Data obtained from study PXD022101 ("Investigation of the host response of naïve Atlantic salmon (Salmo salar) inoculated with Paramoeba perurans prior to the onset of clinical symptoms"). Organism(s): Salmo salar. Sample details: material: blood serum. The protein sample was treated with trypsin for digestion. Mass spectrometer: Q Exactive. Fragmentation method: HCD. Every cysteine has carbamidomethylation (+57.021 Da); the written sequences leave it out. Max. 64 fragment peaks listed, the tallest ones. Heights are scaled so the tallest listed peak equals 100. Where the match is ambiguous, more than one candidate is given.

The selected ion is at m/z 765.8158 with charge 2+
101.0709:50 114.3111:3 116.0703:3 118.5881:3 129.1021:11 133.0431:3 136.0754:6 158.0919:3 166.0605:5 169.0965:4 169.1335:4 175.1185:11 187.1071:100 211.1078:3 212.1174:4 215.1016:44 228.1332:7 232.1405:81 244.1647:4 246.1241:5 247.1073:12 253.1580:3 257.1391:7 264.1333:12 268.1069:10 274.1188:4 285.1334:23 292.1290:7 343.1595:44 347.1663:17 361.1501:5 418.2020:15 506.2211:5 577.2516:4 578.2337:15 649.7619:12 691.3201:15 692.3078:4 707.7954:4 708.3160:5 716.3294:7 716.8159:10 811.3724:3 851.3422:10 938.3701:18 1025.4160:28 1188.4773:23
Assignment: DVQYSSCLCAN[+0.9840]GR
Confidence in the match: 99%
Elemental formula: C60H95N19O24S2
Calculated mass: 1529.6239 Da
Error: -4.5 ppm
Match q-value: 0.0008
Measured neutral mass: 1529.617 Da
Order not shown by the fragments: none
Assigned peaks:
- 175.1185: y1 +R
- 232.1405: y2 +G
- 347.1663: y3 +N[+0.9840]
- 418.2020: y4 +A
- 578.2337: y5 +C
- 691.3201: y6 +L
- 851.3422: y7 +C
- 938.3701: y8 +S
- 1025.4160: y9 +S
- 1188.4773: y10 +Y
- 708.3160: y12²⁺ +VQ
- 215.1016: b2 +DV
- 343.1595: b3 +Q
- 506.2211: b4 +Y
- 158.0919: y1-NH3
- 649.7619: y11-H2O²⁺
- 187.1071: a2
- 228.1332: int VQ
- 246.1241: int CL-CO
- 264.1333: int QY-CO
- 274.1188: int CL
- 292.1290: int QY
- 361.1501: int SCL
- 101.0709: immonium Q
- 133.0431: immonium C(cam)
- 136.0754: immonium Y